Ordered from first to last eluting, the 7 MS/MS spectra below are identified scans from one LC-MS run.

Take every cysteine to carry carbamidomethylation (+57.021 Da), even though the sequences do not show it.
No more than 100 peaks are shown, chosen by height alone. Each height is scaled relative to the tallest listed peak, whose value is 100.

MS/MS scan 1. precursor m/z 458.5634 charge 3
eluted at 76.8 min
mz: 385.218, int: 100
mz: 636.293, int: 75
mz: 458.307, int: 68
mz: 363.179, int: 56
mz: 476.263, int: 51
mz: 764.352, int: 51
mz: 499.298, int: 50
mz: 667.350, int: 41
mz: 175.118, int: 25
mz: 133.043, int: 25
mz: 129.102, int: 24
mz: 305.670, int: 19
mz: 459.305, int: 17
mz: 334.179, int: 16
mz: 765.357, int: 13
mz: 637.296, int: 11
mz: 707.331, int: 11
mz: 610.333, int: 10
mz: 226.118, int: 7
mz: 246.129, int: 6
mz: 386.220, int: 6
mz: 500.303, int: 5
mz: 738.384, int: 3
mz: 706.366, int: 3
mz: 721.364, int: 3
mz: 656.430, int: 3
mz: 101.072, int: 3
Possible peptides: {"RIDPQGACIGMR": "very strong"}
Precursor mass error: -1.5 ppm
Species: Pseudomonas putida
Precursor neutral mass: 1372.668 Da
Stretches of unproven order: R1-D3, P4-Q5, G10-M11
Marked peaks: 101.07 immonium Q, 133.04 immonium C(cam), 175.12 y1, 226.12 internal PQ, 305.67 b5++, 334.18 b6++, 363.18 y3, 385.22 b3, 386.22 b3 isotope, 476.26 y4, 610.33 b5, 636.29 y5, 637.30 y5 isotope, 667.35 b6, 707.33 y6, 721.36 b7-NH3, 738.38 b7, 764.35 y7, 765.36 y7 isotope

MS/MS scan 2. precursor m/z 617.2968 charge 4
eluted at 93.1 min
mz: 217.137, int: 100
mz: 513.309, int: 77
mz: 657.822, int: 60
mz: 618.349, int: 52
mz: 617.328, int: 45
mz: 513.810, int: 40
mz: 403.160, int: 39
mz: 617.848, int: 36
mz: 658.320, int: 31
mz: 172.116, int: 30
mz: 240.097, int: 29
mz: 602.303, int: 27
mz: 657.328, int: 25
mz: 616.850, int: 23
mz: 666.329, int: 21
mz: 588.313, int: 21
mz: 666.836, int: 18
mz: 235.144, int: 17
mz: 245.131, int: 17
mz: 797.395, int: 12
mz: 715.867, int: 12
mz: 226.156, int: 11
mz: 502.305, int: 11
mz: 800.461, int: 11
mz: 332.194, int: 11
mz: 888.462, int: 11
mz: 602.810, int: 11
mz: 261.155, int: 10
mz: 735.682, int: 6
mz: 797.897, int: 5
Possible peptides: {"MLEAKEYDDACDPKQAVAVANK": "strong"}
Precursor mass error: +0.6 ppm
Species: Pseudomonas putida
Precursor neutral mass: 2465.158 Da
Stretches of unproven order: M1-L2, E3-D12, P13-K14, Q15-V17, A18-V19, N21-K22
Marked peaks: 217.14 a2, 226.16 internal PK, 245.13 b2, 261.16 y2, 332.19 y3, 502.31 y5, 513.31 y10++, 513.81 y10++ isotope, 800.46 y8

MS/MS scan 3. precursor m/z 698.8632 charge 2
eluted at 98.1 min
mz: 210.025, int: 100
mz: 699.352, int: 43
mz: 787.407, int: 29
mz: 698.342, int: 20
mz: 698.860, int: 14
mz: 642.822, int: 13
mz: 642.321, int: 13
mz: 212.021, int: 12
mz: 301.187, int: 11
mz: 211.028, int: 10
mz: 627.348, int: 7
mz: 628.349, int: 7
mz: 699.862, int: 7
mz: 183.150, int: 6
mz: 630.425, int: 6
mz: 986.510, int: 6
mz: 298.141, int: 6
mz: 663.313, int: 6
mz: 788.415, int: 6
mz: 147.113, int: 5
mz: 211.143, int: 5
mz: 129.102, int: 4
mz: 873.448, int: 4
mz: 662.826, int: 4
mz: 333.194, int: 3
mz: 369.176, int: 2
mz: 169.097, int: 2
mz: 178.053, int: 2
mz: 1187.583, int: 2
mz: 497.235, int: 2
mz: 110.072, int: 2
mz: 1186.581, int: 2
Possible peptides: {"LPAEAQPSAAQWK": "very strong"}
Precursor mass error: -2.0 ppm
Species: Pseudomonas putida
Precursor neutral mass: 1395.712 Da
Stretches of unproven order: A3-E4, A5-Q6, P7-Q11
Marked peaks: 129.10 y1-H2O, 147.11 y1, 183.15 a2, 211.14 b2, 298.14 internal PAE, 333.19 y2, 369.18 internal PAEA, 497.24 internal PAEAQ, 642.32 y12++, 642.82 y12++ isotope, 698.86 precursor++, 787.41 y7, 788.42 y7 isotope, 986.51 y9, 1186.58 y11, 1187.58 y11 isotope

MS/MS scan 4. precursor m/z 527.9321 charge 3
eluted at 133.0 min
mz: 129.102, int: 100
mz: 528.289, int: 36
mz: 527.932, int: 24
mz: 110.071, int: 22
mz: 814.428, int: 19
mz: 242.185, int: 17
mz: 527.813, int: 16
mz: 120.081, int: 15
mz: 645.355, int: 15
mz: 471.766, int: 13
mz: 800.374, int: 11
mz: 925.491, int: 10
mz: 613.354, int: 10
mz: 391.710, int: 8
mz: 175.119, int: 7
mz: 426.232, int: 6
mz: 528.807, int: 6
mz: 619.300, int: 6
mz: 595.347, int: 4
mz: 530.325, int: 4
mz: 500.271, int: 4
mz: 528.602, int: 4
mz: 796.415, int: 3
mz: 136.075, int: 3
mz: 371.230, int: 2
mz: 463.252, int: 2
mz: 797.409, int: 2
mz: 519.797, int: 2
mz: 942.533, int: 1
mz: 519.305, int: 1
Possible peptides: {"FRDYFAHDELLR": "strong"}
Precursor mass error: +0.6 ppm
Species: Pseudomonas putida
Precursor neutral mass: 1580.774 Da
Stretches of unproven order: F1-A6, E9-L11
Marked peaks: 110.07 immonium H, 120.08 immonium F, 136.08 immonium Y, 175.12 y1, 391.71 y6++, 527.93 precursor+++, 530.33 y4, 645.36 y5, 800.37 b6

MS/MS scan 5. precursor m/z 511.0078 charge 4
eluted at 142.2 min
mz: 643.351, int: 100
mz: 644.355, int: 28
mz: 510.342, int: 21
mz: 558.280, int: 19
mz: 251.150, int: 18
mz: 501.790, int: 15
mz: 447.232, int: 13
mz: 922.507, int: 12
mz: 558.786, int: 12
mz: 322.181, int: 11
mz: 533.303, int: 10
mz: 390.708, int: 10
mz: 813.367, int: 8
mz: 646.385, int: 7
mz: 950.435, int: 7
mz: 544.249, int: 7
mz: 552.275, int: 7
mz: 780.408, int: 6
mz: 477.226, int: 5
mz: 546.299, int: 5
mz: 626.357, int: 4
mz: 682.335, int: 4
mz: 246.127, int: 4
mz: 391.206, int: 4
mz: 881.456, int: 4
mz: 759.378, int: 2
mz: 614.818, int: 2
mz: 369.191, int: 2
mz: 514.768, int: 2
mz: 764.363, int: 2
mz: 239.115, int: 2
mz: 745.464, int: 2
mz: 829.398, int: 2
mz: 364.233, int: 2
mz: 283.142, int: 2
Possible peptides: {"LCLHASMLSFTHPVSGQR": "very strong"}
Precursor mass error: -0.6 ppm
Species: Pseudomonas putida
Precursor neutral mass: 2040.002 Da
Stretches of unproven order: L1-L3, A5-S6, S15-R18
Marked peaks: 239.12 internal TH, 246.13 a2, 251.15 internal LH, 322.18 y6++, 369.19 b3-H2O, 390.71 y7++, 447.23 y4, 514.77 y9++, 546.30 y5, 552.28 y15+++, 558.28 y10++, 558.79 y10++ isotope, 614.82 y11++, 643.35 y6, 644.36 y6 isotope, 682.34 b6, 759.38 y14++, 780.41 y7, 813.37 b7, 881.46 y8

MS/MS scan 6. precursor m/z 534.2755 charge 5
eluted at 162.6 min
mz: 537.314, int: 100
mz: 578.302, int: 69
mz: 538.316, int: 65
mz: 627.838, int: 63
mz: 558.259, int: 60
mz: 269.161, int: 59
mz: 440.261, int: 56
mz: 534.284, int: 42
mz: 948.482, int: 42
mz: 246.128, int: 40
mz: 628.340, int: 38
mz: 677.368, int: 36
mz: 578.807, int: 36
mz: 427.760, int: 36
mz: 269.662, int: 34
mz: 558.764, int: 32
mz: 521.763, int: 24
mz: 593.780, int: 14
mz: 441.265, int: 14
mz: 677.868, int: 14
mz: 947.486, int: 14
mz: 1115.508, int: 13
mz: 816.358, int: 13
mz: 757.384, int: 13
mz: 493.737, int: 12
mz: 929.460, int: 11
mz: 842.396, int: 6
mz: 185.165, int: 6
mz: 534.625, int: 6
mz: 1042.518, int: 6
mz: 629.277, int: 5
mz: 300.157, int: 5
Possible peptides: {"CLAERGELGEAQVVLDAVKTDEHK": "strong"}
Precursor mass error: +2.9 ppm
Species: Pseudomonas putida
Precursor neutral mass: 2666.341 Da
Stretches of unproven order: C1-E7, D16-V18, T20-K24
Marked peaks: 246.13 a2, 300.16 internal GEL, 493.74 b9++, 521.76 y9++, 558.26 b10++, 558.76 b10++ isotope, 578.30 y10++, 578.81 y10++ isotope, 593.78 b11++, 627.84 y11++, 628.34 y11++ isotope, 629.28 y5, 677.37 y12++, 677.87 y12++ isotope, 757.38 y6, 816.36 b7, 929.46 b8, 947.49 b18-NH3++, 1042.52 y9, 1115.51 b10

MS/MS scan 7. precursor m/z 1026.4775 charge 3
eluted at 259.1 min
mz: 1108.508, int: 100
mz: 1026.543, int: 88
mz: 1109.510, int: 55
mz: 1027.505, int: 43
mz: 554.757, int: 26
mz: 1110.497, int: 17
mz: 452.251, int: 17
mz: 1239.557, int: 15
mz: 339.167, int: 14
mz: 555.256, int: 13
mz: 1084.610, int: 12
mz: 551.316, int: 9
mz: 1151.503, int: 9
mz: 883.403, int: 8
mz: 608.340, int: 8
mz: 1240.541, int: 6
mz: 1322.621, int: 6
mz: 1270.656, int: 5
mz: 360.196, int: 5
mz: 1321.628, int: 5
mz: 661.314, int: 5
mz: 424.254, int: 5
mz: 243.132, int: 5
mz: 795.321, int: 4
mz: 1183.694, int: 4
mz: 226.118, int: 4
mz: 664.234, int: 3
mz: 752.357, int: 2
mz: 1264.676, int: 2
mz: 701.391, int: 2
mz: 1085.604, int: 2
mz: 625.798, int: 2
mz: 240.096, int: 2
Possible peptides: {"SMGDQYIWGIVAFLEQMPQMNAEQYK": "strong"}
Precursor mass error: -0.8 ppm
Species: Pseudomonas putida
Precursor neutral mass: 3076.411 Da
Stretches of unproven order: S1-I7, W8-I10, V11-A12, F13-Q16, P18-Q19, N21-K26
Marked peaks: 226.12 internal PQ, 243.13 internal LE, 554.76 y9++, 555.26 y9++ isotope, 664.23 b6-H2O, 752.36 y6, 795.32 b7, 883.40 y7, 1108.51 y9, 1109.51 y9 isotope, 1151.50 b10, 1239.56 y10, 1321.63 b12, 1322.62 b12 isotope

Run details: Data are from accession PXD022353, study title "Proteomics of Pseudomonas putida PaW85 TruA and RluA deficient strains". The biological source of the sample is Pseudomonas putida KT2440. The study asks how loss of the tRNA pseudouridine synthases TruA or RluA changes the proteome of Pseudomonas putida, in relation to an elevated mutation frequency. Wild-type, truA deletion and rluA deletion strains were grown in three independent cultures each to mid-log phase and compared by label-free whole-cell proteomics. The sample: strain: PaW85 (KT2440 isogenic); material: whole cells; genotype: truA deletion; medium: M9 glucose + casamino acids; time: mid-log phase. Protease for the digest: trypsin. Run on LTQ Orbitrap XL.